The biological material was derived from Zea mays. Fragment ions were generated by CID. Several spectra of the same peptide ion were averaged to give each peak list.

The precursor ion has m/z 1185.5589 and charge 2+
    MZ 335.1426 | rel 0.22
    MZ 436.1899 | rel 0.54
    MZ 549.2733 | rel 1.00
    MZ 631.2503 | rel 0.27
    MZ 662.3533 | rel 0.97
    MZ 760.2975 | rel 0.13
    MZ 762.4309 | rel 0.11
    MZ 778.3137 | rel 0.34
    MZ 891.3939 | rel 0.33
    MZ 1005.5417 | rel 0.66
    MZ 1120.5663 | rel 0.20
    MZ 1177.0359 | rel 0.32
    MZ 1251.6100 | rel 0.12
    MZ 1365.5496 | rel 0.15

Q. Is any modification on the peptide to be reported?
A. Yes, the peptide is modified: carbamidomethylation on C19.

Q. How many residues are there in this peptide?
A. It has 20 residues.

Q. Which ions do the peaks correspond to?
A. {"335.1426": "y_2", "436.1899": "y_3", "549.2733": "y_4", "662.3533": "y_5", "1005.5417": "y_8", "1120.5663": "y_9", "1251.6100": "y_10", "631.2503": "b_6", "778.3137": "b_7", "891.3939": "b_8", "1365.5496": "b_12", "760.2975": "b_7-H2O", "1177.0359": "precursor-NH3++"}

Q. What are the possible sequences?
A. GLEDTDFLNNMDPFVILTC(cam)R
Match confidence: confident